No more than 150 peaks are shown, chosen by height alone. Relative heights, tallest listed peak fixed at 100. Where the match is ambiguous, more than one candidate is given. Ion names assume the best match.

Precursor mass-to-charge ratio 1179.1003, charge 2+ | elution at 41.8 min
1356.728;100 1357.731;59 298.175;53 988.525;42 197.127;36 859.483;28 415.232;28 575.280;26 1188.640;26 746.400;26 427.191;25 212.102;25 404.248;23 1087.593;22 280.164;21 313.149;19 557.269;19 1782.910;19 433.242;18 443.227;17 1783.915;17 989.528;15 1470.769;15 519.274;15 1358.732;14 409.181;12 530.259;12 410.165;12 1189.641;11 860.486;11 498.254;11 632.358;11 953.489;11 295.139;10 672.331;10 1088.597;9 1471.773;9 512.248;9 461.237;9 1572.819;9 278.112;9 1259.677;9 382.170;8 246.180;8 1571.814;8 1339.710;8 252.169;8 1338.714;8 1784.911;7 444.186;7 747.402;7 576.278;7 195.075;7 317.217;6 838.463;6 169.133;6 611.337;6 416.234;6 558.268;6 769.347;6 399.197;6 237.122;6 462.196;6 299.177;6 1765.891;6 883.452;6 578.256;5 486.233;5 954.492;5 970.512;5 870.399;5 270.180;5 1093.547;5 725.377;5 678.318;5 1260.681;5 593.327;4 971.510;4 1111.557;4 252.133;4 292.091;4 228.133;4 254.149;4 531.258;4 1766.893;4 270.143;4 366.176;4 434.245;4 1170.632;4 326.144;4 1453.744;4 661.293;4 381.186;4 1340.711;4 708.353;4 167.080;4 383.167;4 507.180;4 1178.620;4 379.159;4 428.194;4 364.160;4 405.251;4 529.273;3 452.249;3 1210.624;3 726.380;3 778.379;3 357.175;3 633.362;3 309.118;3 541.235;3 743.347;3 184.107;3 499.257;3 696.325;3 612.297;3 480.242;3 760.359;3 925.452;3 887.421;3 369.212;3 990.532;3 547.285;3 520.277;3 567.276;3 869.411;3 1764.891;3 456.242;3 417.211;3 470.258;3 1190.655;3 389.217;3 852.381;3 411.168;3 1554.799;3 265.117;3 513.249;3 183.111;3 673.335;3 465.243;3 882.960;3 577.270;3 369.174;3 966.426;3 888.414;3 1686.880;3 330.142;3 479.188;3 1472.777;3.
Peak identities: y(2)+ +VK at 246.18, y(3)+ +A at 317.22, y(4)+ +S at 404.25, y(5)+ +D at 519.27, y(6)+ +L at 632.36, y(7)+ +N at 746.40, y(8)+ +L at 859.48, y(9)+ +E at 988.53, y(10)+ +V at 1087.59, y(11)+ +T at 1188.64, y(12)+ +A at 1259.68, y(13)+ +P at 1356.73, y(14)+ +N at 1470.77, y(15)+ +T at 1571.81, y(17)+ +PN at 1782.91, b(2)+ +[+26.0157]-IG at 197.13, b(3)+ +T at 298.18, b(4)+ +Y at 461.24, b(5)+ +N at 575.28, b(6)+ +P at 672.33, b(8)+ +NT at 887.42, y(9)-H2O+ at 970.51, y(11)-H2O+ at 1170.63, y(13)-H2O+ at 1338.71, y(13)-NH3+ at 1339.71, y(14)-NH3+ at 1453.74, y(15)-NH3+ at 1554.80, y(17)-H2O+ at 1764.89, y(17)-NH3+ at 1765.89, y(17)-H2O++ at 882.96, y(17)-NH3++ at 883.45, b(3)-H2O+ at 280.16, b(4)-H2O+ at 443.23, b(5)-H2O+ at 557.27, b(7)-NH3+ at 769.35, b(8)-H2O+ at 869.41, b(8)-NH3+ at 870.40, a(2)+ at 169.13, a(3)+ at 270.18, a(4)+ at 433.24, a(5)+ at 547.29, int(NP-CO) at 184.11, int(NP) at 212.10, int(LN) at 228.13, int(TY-CO) at 237.12, int(PAT-H2O) at 252.13, int(TY) at 265.12, int(PAT) at 270.14, int(YN) at 278.11, int(PNT-H2O) at 295.14, int(PNT) at 313.15, int(NPN) at 326.14, int(NTN) at 330.14, int(ELN) at 357.18, int(PATV) at 369.21, int(TYN) at 379.16, int(NPNT) at 427.19, int(VELN) at 456.24, int(ELNL) at 470.26, int(PATVE) at 498.25, int(PATVEL) at 611.34, b(3)+ M+1 at 299.18, y(4)+ M+1 at 405.25, int(NPNT) M+1 at 428.19, a(4)+ M+1 at 434.25, int(PATVE) M+1 at 499.26, y(5)+ M+1 at 520.28, b(5)-H2O+ M+1 at 558.27, b(5)+ M+1 at 576.28, y(6)+ M+1 at 633.36, b(6)+ M+1 at 673.34, y(7)+ M+1 at 747.40, y(8)+ M+1 at 860.49, y(9)-H2O+ M+1 at 971.51, y(9)+ M+1 at 989.53, y(9)+ M+2 at 990.53, y(10)+ M+1 at 1088.60, y(11)+ M+1 at 1189.64, y(12)+ M+1 at 1260.68, y(13)-NH3+ M+1 at 1340.71, y(13)+ M+1 at 1357.73, y(13)+ M+2 at 1358.73, y(14)+ M+1 at 1471.77, y(14)+ M+2 at 1472.78, y(15)+ M+1 at 1572.82, y(17)-NH3+ M+1 at 1766.89, y(17)+ M+1 at 1783.92, y(17)+ M+2 at 1784.91
Top candidate: [+26.0157]-IGTYNPNTNPATVELNLDSAVK (90%)
PTMs: an acetaldehyde adduct on the N-terminus
Theoretical neutral mass: 2356.1911 Da
Protein: Small ribosomal subunit protein bS16 (rpsP, A5FKD9)
Protein positions: 37-58
Neutral mass: 2356.186 Da
Order taken from the database: I1-G2, V21-K22

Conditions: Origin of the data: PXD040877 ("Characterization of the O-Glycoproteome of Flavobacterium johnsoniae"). Organism of origin: Flavobacterium johnsoniae UW101. Sample details: strain: UW101; material: soluble fraction; extract: SDS-PAGE gel bands, trypsin digest. Proteins were proteolysed with trypsin. Measurements were performed with Orbitrap Fusion Lumos as the instrument.